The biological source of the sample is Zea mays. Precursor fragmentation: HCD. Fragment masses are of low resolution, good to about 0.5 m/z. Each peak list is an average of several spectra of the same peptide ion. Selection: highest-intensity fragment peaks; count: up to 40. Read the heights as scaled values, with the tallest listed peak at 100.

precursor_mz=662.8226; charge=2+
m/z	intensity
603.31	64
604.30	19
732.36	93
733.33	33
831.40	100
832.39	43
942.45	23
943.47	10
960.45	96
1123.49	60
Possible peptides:
1. NSYEVESLIDR, 99%
Modifications: none
Molecular formula: C56H89N15O22
Monoisotopic mass: 1323.6307 Da
Bond coverage: 5 of 10
Peak labels:
603.31	64	y5
604.30	19	y5 M+1
732.36	93	y6
733.33	33	y6 M+1
831.40	100	y7
832.39	43	y7 M+1
942.45	23	y8-H2O
943.47	10	unknown
960.45	96	y8
1123.49	60	y9